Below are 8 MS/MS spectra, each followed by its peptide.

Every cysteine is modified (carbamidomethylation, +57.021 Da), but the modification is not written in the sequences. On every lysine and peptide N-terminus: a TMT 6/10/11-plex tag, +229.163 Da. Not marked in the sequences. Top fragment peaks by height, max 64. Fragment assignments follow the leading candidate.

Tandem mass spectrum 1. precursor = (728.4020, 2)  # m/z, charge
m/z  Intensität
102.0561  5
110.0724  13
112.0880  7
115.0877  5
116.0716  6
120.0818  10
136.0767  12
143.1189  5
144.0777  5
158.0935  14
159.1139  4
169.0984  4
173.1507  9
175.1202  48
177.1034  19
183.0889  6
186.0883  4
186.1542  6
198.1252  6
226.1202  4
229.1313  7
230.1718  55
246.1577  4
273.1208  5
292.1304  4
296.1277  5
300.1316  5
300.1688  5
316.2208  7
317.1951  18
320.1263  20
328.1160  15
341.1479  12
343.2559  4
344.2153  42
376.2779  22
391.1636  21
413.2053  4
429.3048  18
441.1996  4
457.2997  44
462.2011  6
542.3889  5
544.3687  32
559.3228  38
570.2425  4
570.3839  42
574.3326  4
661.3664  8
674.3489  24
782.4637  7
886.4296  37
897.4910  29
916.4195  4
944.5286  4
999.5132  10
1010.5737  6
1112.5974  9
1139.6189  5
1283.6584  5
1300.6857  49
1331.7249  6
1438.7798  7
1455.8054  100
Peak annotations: 1455.8054 prec; 230.1718 tag ion; 175.1202 y1; 457.2997 b2; 570.3839 b3; 344.2153 b1; 559.3228 y5; 886.4296 y8; 897.4910 b6; 674.3489 y6; 317.1951 y3; 429.3048 a2; 328.1160 PDD internal; 158.0935 y1-NH3; 999.5132 y9; 1112.5974 y10; 229.1313 y2-NH3; 316.2208 a1; 782.4637 b5; 112.0880 immonium R-NH3; 1010.5737 b7; 102.0561 immonium E; 542.3889 a3; 300.1688 y3-NH3; 1139.6189 b8; 441.1996 LPDD internal; 246.1577 y2; 570.2425 PDDIE internal
Sequence: NLLPDDIEAAR - near certain, 99%
Modified residues: only the fixed ones; Chemical formula: C60[13C]4H107N16[15N]O21; Matched intensity: 64%; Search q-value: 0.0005

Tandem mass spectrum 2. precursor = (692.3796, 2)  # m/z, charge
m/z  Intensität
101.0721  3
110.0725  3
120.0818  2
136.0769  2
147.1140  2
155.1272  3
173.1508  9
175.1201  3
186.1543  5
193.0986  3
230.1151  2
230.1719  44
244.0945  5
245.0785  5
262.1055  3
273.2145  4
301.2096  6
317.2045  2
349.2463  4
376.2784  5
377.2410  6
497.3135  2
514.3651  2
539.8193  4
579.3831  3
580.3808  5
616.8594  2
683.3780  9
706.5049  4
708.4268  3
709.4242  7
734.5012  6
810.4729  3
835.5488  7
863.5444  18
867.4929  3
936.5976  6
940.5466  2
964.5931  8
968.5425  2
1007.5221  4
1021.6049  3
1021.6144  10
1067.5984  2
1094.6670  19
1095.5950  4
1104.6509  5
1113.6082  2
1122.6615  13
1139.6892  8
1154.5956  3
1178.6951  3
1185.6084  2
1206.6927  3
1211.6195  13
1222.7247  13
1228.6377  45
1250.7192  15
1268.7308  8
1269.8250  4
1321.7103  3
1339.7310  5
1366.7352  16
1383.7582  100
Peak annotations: 1383.7582 prec; 230.1719 tag ion; 1094.6670 a6; 863.5444 b3; 1250.7192 b7; 1222.7247 a7; 1122.6615 b6; 683.3780 prec-H2O(2+); 964.5931 b4; 835.5488 a3; 936.5976 a4; 734.5012 b2; 377.2410 b1; 244.0945 y2-H2O; 1104.6509 b6-H2O; 245.0785 y2-NH3; 1007.5221 y7; 706.5049 a2; 349.2463 a1; 101.0721 immonium Q; 262.1055 y2; 1021.6049 b5; 120.0818 immonium F; 616.8594 b7-H2O(2+)
Sequence: FKETGTQD - near certain, 99%
Modified residues: only the fixed ones; Chemical formula: C55[13C]8H100N12[15N]2O20; Matched intensity: 58%; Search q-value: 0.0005

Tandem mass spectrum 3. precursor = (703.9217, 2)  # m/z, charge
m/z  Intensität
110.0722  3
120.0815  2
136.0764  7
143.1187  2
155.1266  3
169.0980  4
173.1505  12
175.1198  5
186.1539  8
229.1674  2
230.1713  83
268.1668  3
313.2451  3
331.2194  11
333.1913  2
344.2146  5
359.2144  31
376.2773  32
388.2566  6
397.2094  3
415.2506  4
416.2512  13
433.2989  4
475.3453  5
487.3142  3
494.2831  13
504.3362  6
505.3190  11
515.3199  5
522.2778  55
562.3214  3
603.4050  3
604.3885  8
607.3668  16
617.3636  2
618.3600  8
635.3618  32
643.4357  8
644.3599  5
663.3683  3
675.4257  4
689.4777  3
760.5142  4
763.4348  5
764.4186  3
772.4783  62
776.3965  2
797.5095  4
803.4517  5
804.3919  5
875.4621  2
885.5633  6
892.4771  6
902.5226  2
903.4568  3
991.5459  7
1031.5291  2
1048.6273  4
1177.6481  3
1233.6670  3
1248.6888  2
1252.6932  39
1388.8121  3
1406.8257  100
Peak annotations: 1406.8257 prec; 230.1713 tag ion; 772.4783 y5; 522.2778 b2; 376.2773 y1; 635.3618 b3; 359.2144 b1; 607.3668 a3; 494.2831 a2; 331.2194 a1; 505.3190 y2; 604.3885 y3; 136.0764 immonium Y; 885.5633 y6; 803.4517 b5; 169.0980 PA internal; 675.4257 y4; 1048.6273 y7; 487.3142 y2-H2O; 268.1668 PAV internal; 397.2094 PAVE internal; 902.5226 b6
Sequence: EYIPAVEK - near certain, 99%
Modified residues: only the fixed ones; Chemical formula: C60[13C]8H109N11[15N]2O18; Matched intensity: 69%; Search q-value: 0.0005

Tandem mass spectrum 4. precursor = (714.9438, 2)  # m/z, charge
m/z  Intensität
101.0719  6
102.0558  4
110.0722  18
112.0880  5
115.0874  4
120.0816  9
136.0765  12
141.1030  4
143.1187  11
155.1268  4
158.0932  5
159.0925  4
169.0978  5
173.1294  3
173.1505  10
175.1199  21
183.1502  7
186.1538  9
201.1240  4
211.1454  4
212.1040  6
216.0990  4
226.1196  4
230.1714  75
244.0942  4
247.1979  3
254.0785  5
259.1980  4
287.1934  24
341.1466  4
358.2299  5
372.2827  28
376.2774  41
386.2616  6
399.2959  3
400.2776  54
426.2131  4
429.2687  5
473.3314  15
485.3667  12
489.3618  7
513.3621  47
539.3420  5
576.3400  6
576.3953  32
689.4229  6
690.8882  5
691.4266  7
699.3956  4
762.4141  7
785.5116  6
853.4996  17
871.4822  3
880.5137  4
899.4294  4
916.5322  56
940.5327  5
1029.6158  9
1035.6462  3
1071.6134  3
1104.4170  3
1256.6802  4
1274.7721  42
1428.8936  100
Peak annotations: 1428.8936 prec; 230.1714 tag ion; 916.5322 y6; 400.2776 b2; 513.3621 b3; 376.2774 y1; 576.3953 y3; 372.2827 a2; 287.1934 b1; 853.4996 b6; 485.3667 a3; 1029.6158 y7; 691.4266 y4; 183.1502 LP-CO internal; 489.3618 y2; 101.0719 immonium Q; 940.5327 b7; 211.1454 LP internal; 244.0942 QD internal; 341.1466 PQD internal; 226.1196 PQ internal; 216.0990 QD-CO internal; 201.1240 SL internal; 259.1980 a1; 173.1294 SL-CO internal
Sequence: GILPQDSLK - near certain, 99%
Modified residues: only the fixed ones; Chemical formula: C59[13C]8H115N13[15N]2O18; Matched intensity: 66%; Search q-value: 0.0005

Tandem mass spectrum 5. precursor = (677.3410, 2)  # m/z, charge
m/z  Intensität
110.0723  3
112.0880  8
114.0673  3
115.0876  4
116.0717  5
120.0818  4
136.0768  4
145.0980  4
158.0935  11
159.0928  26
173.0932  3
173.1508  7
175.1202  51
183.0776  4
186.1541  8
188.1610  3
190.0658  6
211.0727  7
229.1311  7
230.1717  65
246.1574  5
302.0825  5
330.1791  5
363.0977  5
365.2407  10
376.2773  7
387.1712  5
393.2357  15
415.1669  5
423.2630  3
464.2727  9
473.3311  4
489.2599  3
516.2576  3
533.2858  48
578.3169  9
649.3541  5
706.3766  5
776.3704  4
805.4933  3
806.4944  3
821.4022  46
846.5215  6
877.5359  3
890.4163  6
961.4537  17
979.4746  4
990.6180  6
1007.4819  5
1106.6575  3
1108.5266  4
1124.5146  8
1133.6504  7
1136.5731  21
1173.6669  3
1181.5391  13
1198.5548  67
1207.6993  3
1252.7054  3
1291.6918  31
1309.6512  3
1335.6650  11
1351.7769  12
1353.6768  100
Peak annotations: 1353.6768 prec; 230.1717 tag ion; 175.1202 y1; 533.2858 y4; 821.4022 b6; 159.0928 immonium W; 961.4537 y9; 393.2357 b1; 158.0935 y1-NH3; 365.2407 a1; 578.3169 b3; 464.2727 b2; 112.0880 immonium R-NH3; 229.1311 y2-NH3; 890.4163 y8; 246.1574 y2; 649.3541 b4; 1007.4819 b7; 330.1791 y3-NH3; 706.3766 b5; 1108.5266 b8; 776.3704 y7; 136.0768 immonium Y; 516.2576 y4-NH3
Sequence: YANAGDWTAR - near certain, 99%
Modified residues: only the fixed ones; Chemical formula: C57[13C]4H89N16[15N]O18; Matched intensity: 60%; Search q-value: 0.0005

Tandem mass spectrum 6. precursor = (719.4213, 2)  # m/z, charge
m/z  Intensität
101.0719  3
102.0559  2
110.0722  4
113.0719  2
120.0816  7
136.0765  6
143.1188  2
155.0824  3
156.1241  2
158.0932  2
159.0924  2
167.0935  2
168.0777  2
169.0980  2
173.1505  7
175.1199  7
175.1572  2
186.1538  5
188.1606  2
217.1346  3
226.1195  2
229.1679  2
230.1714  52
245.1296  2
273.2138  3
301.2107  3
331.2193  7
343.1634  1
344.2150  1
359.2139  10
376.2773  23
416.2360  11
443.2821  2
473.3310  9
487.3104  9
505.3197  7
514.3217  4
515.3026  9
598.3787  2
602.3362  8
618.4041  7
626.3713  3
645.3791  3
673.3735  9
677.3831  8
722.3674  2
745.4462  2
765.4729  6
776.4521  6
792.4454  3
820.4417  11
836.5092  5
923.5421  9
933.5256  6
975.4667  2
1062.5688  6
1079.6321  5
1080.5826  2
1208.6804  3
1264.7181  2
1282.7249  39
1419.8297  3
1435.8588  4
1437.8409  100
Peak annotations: 1437.8409 prec; 230.1714 tag ion; 376.2773 y1; 416.2360 b2; 820.4417 b6; 359.2139 b1; 923.5421 y6; 673.3735 b5; 515.3026 b3; 487.3104 a3; 602.3362 b4; 505.3197 y2; 331.2193 a1; 618.4041 y3; 120.0816 immonium F; 933.5256 b7; 765.4729 y4; 1062.5688 b8; 836.5092 y5; 1079.6321 y8; 792.4454 a6; 645.3791 a5; 102.0559 immonium E
Sequence: EGVSAFLEK - near certain, 99%
Modified residues: only the fixed ones; Chemical formula: C60[13C]8H110N12[15N]2O19; Matched intensity: 66%; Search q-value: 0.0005

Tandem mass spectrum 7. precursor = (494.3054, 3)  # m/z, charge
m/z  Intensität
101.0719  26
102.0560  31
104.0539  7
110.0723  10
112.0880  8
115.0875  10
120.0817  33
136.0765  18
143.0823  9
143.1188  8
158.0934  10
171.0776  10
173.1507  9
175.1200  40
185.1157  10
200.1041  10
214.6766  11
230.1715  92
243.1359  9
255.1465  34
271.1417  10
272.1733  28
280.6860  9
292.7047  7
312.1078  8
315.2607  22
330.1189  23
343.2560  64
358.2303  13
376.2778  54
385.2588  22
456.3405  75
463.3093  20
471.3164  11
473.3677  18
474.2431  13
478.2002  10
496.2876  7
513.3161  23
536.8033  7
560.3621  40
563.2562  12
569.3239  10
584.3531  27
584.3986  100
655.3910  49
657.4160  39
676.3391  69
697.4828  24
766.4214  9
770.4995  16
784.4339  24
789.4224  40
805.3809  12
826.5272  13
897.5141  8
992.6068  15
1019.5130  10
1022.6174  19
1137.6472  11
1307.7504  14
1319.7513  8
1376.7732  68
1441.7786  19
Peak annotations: 584.3986 b3; 230.1715 tag ion; 456.3405 b2; 343.2560 b1; 655.3910 y6; 175.1200 y1; 255.1465 y2-NH3; 102.0560 immonium E; 272.1733 y2; 584.3531 y5; 101.0719 immonium Q; 697.4828 b4; 784.4339 y7; 513.3161 y4; 315.2607 a1; 385.2588 y3; 826.5272 b5; 271.1417 AAQ internal; 158.0934 y1-NH3; 766.4214 y7-H2O; 897.5141 y8; 112.0880 immonium R-NH3; 496.2876 y4-NH3
Sequence: LIQLEAAQLPR - near certain, 99%
Modified residues: only the fixed ones; Chemical formula: C64[13C]4H118N17[15N]O18; Matched intensity: 50%; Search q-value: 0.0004

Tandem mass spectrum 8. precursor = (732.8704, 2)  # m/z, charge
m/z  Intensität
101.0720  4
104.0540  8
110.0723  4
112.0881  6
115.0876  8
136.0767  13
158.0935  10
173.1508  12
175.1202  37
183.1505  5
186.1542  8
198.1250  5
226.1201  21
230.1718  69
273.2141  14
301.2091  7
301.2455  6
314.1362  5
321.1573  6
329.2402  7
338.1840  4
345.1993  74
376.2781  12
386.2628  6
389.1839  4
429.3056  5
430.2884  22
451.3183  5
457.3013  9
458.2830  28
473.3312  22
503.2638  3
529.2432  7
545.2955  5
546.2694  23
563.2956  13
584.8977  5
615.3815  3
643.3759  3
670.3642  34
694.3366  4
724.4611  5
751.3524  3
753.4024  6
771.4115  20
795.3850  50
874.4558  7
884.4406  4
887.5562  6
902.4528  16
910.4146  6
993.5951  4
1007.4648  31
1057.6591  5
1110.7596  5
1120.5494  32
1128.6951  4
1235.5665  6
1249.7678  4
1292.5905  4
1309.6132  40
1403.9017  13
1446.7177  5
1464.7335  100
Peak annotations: 1464.7335 prec; 345.1993 b1; 230.1718 tag ion; 795.3850 y6; 175.1202 y1; 670.3642 b4; 1120.5494 y9; 1007.4648 y8; 458.2830 b2; 546.2694 y4-NH3; 430.2884 a2; 226.1201 PQ internal; 771.4115 b5; 902.4528 b6; 563.2956 y4; 136.0767 immonium Y; 158.0935 y1-NH3; 104.0540 immonium M; 874.4558 a6; 321.1573 y2-NH3; 112.0881 immonium R-NH3; 753.4024 b5-H2O; 910.4146 y7; 198.1250 PQ-CO internal; 314.1362 PDT internal; 389.1839 PQY internal; 694.3366 y5; 884.4406 b6-H2O; 338.1840 y2; 101.0720 immonium Q
Sequence: DLPDTMPQYR - near certain, 99%
Modified residues: only the fixed ones; Chemical formula: C61[13C]4H102N15[15N]O20S; Matched intensity: 72%; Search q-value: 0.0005

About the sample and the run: Organism of origin: Cupriavidus necator H16. Enzymatic digestion was performed using trypsin. What were the spectra measured on? Q Exactive. These are deconvoluted peaks, so an ion of higher charge, the precursor included, can appear at its 1+ m/z.